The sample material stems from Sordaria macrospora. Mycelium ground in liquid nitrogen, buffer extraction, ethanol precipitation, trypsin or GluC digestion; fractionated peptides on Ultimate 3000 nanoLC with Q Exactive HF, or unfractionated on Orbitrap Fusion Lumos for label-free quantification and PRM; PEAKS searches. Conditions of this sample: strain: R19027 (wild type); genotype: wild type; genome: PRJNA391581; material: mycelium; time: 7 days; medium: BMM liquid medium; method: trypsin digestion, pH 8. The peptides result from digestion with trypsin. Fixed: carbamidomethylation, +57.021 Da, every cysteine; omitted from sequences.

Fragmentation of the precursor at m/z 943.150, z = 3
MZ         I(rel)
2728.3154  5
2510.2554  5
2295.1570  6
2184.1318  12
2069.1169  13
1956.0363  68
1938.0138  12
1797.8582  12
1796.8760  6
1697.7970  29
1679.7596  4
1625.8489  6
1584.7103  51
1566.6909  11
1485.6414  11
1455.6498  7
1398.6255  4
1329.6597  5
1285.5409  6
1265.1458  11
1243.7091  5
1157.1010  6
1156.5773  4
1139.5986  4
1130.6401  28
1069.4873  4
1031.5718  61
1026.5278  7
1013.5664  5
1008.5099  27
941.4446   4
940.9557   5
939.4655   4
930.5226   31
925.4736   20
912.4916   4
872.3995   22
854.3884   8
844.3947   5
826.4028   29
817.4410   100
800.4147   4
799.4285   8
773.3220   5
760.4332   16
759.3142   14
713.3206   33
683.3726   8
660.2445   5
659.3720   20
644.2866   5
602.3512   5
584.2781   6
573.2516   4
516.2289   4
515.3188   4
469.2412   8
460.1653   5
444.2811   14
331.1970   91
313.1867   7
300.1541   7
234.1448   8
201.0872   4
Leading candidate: VAESEQDIPNRDTEIVTLGTGSALPSK
Reliability: confident, 99%
Also possible: -
PTMs: none; Calculated monoisotopic mass: 2826.4247 Da; Explained intensity: 74%; Organism: Sordaria macrospora; Order not fixed by the main ion series: V1-E3, S4-E5, P9-E14, G19-T20, S26-K27
Ion assignments:
mz,ion
234.1448,y2 +SK
331.1970,y3 +P
444.2811,y4 +L
515.3188,y5 +A
602.3512,y6 +S
659.3720,y7 +G
817.4410,y9 +GT
930.5226,y10 +L
1031.5718,y11 +T
1130.6401,y12 +V
1956.0363,y19
2069.1169,y20 +I
2184.1318,y21 +D
300.1541,b3 +VAE
516.2289,b5 +SE
644.2866,b6 +Q
759.3142,b7 +D
872.3995,b8 +I
1584.7103,b14
1697.7970,b15 +I
1796.8760,b16 +V
313.1867,y3-H2O
799.4285,y9-H2O
800.4147,y9-NH3
1013.5664,y11-H2O
1938.0138,y19-H2O
2510.2554,y24-H2O
854.3884,b8-H2O
1566.6909,b14-H2O
201.0872,internal-AE
460.1653,internal-SEQD
584.2781,internal-PNRDT
713.3206,internal-PNRDTE